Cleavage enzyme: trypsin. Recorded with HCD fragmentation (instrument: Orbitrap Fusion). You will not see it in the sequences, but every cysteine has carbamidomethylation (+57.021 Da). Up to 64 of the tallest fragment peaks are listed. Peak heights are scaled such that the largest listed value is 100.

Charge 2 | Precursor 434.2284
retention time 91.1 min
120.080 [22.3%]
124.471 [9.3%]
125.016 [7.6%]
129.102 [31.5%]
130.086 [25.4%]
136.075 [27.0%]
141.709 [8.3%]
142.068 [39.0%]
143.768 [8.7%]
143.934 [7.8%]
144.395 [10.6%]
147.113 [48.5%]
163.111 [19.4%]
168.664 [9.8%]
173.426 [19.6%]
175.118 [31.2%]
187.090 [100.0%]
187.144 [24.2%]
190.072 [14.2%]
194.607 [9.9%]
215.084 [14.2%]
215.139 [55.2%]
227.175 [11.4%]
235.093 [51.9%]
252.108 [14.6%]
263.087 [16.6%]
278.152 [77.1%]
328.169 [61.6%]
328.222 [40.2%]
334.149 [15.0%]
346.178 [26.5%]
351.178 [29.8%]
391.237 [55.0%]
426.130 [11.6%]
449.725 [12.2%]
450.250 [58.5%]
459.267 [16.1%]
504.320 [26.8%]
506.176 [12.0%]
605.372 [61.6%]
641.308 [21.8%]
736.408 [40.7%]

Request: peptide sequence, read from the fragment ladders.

The precursor m/z of 434.2284 at charge 2+ translates to a neutral mass of 866.442 Da.

The y ions, taken from the C-terminus, build up from water plus a proton (19.018):
y1 147.113: +128.095 = K
y2 278.152: +131.039 = M
y3 391.237: +113.085 = L/I
y4 504.320: +113.083 = L/I
y5 605.372: +101.052 = T
y6 736.408: +131.036 = M
Going from the last y ion to the whole peptide (MH+): 131.04 = M

The sequence assigned to this spectrum is MMTLLMK, and its computed mass is 866.443 Da. Note that the steps do not separate L from I.

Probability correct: 0.99
Assigned peaks:
y1-H2O: 129.102
y1-NH3: 130.086
y1: 147.113
a2: 235.093
b2: 263.087
y2: 278.152
int(MTL-H2O): 328.169
int(TLL): 328.222
int(MTL): 346.178
y3: 391.237
y4: 504.320
y5: 605.372
y6: 736.408